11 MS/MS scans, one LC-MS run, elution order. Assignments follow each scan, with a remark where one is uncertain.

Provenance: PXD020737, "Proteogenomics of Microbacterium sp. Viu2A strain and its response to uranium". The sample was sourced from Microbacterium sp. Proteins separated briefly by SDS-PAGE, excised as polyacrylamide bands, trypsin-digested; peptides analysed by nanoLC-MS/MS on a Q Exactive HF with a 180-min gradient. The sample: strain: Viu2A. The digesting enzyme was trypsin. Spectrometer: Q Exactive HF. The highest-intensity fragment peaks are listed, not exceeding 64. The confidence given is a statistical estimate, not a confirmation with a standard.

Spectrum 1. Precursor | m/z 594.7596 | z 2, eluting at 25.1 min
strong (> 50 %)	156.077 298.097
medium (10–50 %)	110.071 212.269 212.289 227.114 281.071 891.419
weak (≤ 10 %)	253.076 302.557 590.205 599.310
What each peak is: y(1) = 156.08, b(2) = 298.10, immonium H = 110.07, y(2) = 227.11, y(8) = 891.42, y(6) = 599.31, b(4) = 590.21
Peptide candidates:
  C(cam)HYELSTAAH 0.90
Precursor error: +1.4 ppm | Matched intensity: 81% | Bonds covered: 4 of 9

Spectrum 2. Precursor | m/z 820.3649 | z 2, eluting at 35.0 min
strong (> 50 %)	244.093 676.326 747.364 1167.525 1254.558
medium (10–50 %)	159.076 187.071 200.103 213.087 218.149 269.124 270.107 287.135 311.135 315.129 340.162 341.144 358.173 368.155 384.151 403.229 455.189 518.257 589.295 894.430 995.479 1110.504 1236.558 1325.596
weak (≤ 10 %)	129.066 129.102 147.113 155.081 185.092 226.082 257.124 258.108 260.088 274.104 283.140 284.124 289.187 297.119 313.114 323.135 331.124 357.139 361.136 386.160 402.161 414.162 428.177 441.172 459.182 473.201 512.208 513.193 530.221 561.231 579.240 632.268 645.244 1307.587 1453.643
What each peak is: y(13) = 1254.56, y(12) = 1167.53, b(3) = 244.09, y(7) = 676.33, y(8) = 747.36, y(14) = 1325.60, y(10) = 995.48, y(9) = 894.43, a(4) = 287.14, b(2) = 187.07, b(4) = 315.13, y(4) = 403.23, y(11) = 1110.50, y(6) = 589.30, y(5) = 518.26, a(2) = 159.08, b(5)-H2O = 368.16, y(2) = 218.15, y(13)-H2O = 1236.56, b(6)-H2O = 455.19, internal GAA = 200.10, internal EGA = 258.11, internal GA = 129.07, y(3) = 289.19, y(1) = 147.11, internal ASGD = 331.12, internal NAA = 257.12, y(1)-H2O = 129.10, b(7) = 530.22, y(14)-H2O = 1307.59, b(7)-H2O = 512.21, y(16) = 1453.64, b(8) = 645.24, internal SGD = 260.09, b(3)-H2O = 226.08, internal GDT = 274.10, b(6) = 473.20, b(4)-H2O = 297.12, internal SGDT = 361.14
Peptide candidates:
  GEGAASGDTFASADNAAK 0.99
Precursor error: +1.9 ppm | Matched intensity: 80% | Bonds covered: 16 of 17

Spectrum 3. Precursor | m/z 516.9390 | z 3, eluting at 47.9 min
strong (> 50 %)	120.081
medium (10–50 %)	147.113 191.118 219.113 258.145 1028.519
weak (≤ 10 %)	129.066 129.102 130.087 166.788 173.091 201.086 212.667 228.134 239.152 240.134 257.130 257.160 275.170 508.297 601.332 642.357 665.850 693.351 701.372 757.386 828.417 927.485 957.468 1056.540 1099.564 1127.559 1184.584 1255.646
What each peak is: immonium F = 120.08, a(2) = 191.12, b(2) = 219.11, y(2)-NH3 = 258.15, y(1) = 147.11, y(1)-H2O = 129.10, y(13)++ = 701.37, y(12)++ = 665.85, y(2)-H2O = 257.16, y(2) = 275.17, y(9)++ = 508.30, y(1)-NH3 = 130.09, internal TA = 173.09, internal AE = 201.09, y(11)++ = 601.33, internal VQ = 228.13
Peptide candidates:
  FAEADERLTAAVQK 0.90
Precursor error: +0.5 ppm | Matched intensity: 79% | Bonds covered: 6 of 13

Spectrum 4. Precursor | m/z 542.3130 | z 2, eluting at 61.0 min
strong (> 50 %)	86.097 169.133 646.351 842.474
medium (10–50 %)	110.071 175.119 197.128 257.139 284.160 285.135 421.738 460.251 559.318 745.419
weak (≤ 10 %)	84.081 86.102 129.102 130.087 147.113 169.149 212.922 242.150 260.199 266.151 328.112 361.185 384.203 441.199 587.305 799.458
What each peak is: y(6) = 646.35, immonium L/I = 86.10, internal PV-CO = 169.13, y(8) = 842.47, internal PV = 197.13, y(7) = 745.42, y(1) = 175.12, y(4) = 460.25, y(8)++ = 421.74, y(5) = 559.32, internal PVS = 284.16, y(3) = 361.19, b(3) = 242.15, internal PVS-H2O = 266.15
Peptide candidates:
  AGLPVSVVADR 0.99
Precursor error: +2.8 ppm | Matched intensity: 81% | Bonds covered: 7 of 10

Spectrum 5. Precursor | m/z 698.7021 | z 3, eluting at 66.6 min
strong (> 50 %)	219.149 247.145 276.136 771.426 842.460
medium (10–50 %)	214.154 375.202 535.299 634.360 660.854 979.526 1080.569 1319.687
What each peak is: a(2) = 219.15, b(2) = 247.15, internal FQ = 276.14, y(7) = 771.43, y(8) = 842.46, y(13) = 1319.69, b(3) = 375.20, y(9) = 979.53, y(5) = 535.30, y(10) = 1080.57, y(6) = 634.36
Peptide candidates:
  VFQIDTAPAATHAHVGGFVR 0.90
Precursor error: +1.8 ppm | Matched intensity: 91% | Bonds covered: 9 of 19

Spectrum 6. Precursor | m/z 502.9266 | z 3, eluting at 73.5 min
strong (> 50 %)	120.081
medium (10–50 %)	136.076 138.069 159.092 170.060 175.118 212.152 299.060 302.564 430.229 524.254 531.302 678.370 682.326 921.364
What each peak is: immonium F = 120.08, y(4) = 524.25, y(6) = 682.33, y(1) = 175.12, b(5) = 678.37, b(4) = 531.30
Peptide candidates:
  FRLNFFASPHDR 0.90
Precursor error: +3.4 ppm | Matched intensity: 56% | Bonds covered: 5 of 11

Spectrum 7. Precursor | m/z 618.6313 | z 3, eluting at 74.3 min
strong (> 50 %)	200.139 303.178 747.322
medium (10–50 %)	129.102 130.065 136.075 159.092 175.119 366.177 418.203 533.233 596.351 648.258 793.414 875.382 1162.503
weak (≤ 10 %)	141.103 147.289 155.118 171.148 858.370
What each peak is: y(2) = 303.18, a(2) = 200.14, y(6) = 747.32, immonium W = 159.09, y(5) = 648.26, internal IDH = 366.18, y(9) = 1162.50, y(1) = 175.12, b(7) = 793.41, y(4) = 533.23, y(7) = 875.38, y(3) = 418.20, y(7)-NH3 = 858.37
Peptide candidates:
  NIIDHVTWQVDDDQR 0.99
Precursor error: +0.9 ppm | Matched intensity: 76% | Bonds covered: 9 of 14

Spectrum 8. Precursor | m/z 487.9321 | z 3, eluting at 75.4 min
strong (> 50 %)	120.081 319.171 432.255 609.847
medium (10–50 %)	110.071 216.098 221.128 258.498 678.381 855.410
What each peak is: y(4) = 432.26, y(3) = 319.17, immonium F = 120.08, y(11)++ = 609.85, a(2) = 216.10, y(6) = 678.38
Peptide candidates:
  NEGVRIDFVLGSR 0.90
Precursor error: +0.6 ppm | Matched intensity: 83% | Bonds covered: 4 of 12

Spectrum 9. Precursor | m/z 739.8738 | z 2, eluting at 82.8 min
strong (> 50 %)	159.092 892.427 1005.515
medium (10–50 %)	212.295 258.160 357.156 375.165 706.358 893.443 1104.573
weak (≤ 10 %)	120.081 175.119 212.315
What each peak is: y(8) = 892.43, y(9) = 1005.52, immonium W = 159.09, b(3)-H2O = 357.16, b(3) = 375.17, y(10) = 1104.57, y(6) = 706.36, y(1) = 175.12, immonium F = 120.08
Peptide candidates:
  TSWVIGEGNNFVR 0.90
Precursor error: +1.1 ppm | Matched intensity: 90% | Bonds covered: 5 of 12

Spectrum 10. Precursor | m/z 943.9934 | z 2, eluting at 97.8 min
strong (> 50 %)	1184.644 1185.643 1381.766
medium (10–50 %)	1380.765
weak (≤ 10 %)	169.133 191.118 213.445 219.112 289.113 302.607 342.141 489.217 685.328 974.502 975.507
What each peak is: y(10) = 1184.64, y(12) = 1380.77, y(8) M+1 = 975.51, b(6)-H2O = 489.22, b(8)-H2O = 685.33, y(8) = 974.50, internal SGGS = 289.11, a(2) = 191.12, b(2) = 219.11
Peptide candidates:
  AFSGGSPVPLTAQELAWR 0.60

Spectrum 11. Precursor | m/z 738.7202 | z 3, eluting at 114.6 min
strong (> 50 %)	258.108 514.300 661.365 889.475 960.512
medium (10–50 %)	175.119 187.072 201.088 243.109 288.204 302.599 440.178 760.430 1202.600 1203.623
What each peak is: y(5) = 661.37, y(4) = 514.30, y(8) = 960.51, y(7) = 889.48, b(3) = 258.11, y(6) = 760.43, internal GE = 187.07, y(2) = 288.20, y(11) = 1202.60, b(2) = 201.09, internal GNA = 243.11, b(5)-H2O = 440.18, y(1) = 175.12
Peptide candidates:
  EAGEALSVGVVGNAAEVFPELR 0.90
Precursor error: +2.7 ppm | Matched intensity: 94% | Bonds covered: 10 of 21